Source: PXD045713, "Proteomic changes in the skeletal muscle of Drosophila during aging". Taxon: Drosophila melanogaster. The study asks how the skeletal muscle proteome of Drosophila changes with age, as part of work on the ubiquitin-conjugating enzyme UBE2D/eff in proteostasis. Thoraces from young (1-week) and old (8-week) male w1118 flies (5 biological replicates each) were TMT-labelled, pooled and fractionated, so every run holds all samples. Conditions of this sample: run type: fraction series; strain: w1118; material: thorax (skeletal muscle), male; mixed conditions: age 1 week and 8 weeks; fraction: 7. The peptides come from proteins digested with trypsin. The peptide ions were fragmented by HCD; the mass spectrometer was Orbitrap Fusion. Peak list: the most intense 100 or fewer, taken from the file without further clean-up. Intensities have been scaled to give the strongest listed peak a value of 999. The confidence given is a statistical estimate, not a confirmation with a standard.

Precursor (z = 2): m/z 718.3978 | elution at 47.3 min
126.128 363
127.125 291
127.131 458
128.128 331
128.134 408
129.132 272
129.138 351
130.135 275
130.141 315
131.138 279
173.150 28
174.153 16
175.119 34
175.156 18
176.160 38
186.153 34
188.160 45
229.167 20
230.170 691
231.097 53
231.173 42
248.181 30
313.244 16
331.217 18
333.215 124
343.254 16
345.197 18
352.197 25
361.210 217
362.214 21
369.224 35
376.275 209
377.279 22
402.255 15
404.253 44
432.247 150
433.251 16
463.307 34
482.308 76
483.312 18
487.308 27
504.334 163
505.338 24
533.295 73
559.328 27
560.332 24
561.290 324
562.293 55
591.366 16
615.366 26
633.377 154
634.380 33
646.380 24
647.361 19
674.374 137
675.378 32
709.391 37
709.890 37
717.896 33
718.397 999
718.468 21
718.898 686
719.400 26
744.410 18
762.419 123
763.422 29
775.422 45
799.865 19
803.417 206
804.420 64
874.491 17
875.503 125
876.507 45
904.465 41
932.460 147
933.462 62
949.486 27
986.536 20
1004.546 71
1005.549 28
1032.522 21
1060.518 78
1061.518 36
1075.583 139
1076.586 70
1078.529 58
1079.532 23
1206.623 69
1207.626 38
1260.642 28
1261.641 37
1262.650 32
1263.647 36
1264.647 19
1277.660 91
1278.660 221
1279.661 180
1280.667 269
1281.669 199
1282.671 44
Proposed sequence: [+229.1629]-MAELEEQK[+229.1629], very strong
Precursor error: +1.1 ppm | Bonds covered: 7 of 7 | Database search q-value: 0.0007 | Protein match: Glycerol-3-phosphate dehydrogenase (Gpo1, Q7K569) | Organism: Drosophila melanogaster
Annotation: tag reporter (126.128) | tag reporter (127.125) | tag reporter (127.131) | tag reporter (128.128) | tag reporter (128.134) | tag reporter (129.132) | tag reporter (129.138) | tag reporter (130.135) | tag reporter (130.141) | tag reporter (131.138) | intact tag (230.170) | intact tag isotope (231.173) | a1 (333.215) | b1 (361.210) | b1 isotope (362.214) | y1 (376.275) | y1 isotope (377.279) | a2 (404.253) | b2 (432.247) | b2 isotope (433.251) | y2-NH3 (487.308) | y2 (504.334) | y2 isotope (505.338) | a3 (533.295) | b3 (561.290) | b3 isotope (562.293) | y3-H2O (615.366) | y3 (633.377) | y3 isotope (634.380) | a4 (646.380) | b4 (674.374) | b4 isotope (675.378) | p-H2O++ (709.391) | p-H2O++ isotope (709.890) | p++ (718.397) | p++ isotope (718.898) | p++ 2nd isotope (719.400) | y4-H2O (744.410) | y4 (762.419) | y4 isotope (763.422) | a5 (775.422) | b5 (803.417) | b5 isotope (804.420) | y5 (875.503) | y5 isotope (876.507) | a6 (904.465) | b6 (932.460) | b6 isotope (933.462) | y6-H2O (986.536) | y6 (1004.546) | y6 isotope (1005.549) | a7 (1032.522) | b7 (1060.518) | b7 isotope (1061.518) | y7 (1075.583) | y7 isotope (1076.586)